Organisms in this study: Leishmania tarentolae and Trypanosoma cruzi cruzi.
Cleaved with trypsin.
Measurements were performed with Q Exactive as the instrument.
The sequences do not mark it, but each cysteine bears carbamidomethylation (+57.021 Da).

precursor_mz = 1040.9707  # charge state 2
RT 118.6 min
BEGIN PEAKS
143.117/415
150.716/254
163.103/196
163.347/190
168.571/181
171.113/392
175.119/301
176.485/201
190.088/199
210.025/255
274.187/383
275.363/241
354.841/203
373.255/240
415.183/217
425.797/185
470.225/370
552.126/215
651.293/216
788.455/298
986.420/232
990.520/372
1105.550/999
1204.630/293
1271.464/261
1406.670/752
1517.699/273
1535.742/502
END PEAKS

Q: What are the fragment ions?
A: y1+ 175.119, y2+ 274.187, y3+ 373.255, y7+ 788.455, y9+ 990.520, y10+ 1105.550, y11+ 1204.630, y13+ 1406.670, y14+ 1535.742, b2+ 171.113, b4+ 415.183, y14-H2O+ 1517.699, a2+ 143.117

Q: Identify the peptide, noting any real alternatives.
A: GIEDMESDVDSDSINTVVR
Estimated confidence: firm, 99%

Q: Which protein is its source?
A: G domain-containing protein (LtaPh_3009700, A0A640KLT9, Leishmania tarentolae), residues 925 to 943.

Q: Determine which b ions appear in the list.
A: b2 and b4.

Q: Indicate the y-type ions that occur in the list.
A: y1, y2, y3, y7, y9, y10, y11, y13 and y14.